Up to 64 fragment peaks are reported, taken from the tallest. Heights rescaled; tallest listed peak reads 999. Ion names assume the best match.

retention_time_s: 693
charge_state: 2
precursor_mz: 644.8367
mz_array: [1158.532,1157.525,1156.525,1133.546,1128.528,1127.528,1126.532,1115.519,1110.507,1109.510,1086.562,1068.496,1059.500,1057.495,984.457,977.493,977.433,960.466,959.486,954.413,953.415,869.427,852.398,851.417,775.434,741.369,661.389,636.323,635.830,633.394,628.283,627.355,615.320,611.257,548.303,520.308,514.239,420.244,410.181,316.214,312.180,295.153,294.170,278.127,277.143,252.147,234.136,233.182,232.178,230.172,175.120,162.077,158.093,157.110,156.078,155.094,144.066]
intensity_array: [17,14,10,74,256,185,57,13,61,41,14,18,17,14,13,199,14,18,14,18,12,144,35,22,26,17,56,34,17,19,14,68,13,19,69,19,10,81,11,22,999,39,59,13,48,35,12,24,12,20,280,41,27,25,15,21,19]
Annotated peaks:
175.120: y1 +R
312.180: y2 +H
514.239: y4 +SD
628.283: y5 +N
741.369: y6 +I
869.427: y7 +Q
420.244: b1 +[+304.2071]-D
548.303: b2 +Q
661.389: b3 +I
775.434: b4 +N
977.493: b6 +SD
157.110: y1-H2O
158.093: y1-NH3
294.170: y2-H2O
295.153: y2-NH3
410.181: y3-NH3
611.257: y5-NH3
851.417: y7-H2O
852.398: y7-NH3
959.486: b6-H2O
960.466: b6-NH3
520.308: a2
633.394: a3
635.830: parent-H2O 2+
636.323: parent-NH3 2+
Top hit: [+304.2071]-DQINSDHR [secure]
Modified residues: a TMTpro tag on the N-terminus
Monoisotopic mass: 1287.6492 Da
Precursor error: +7.5 ppm
Source protein: Splicing factor 3A subunit 3 (Sf3a3, Q9D554)
Order taken from the database: S5-D6

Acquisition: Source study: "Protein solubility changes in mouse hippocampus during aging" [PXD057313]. Organism of origin: Mus musculus. Sample conditions: run type: fraction series; material: hippocampus; fraction: 14. The digesting enzyme was trypsin. Setup: Orbitrap Exploris 480, HCD.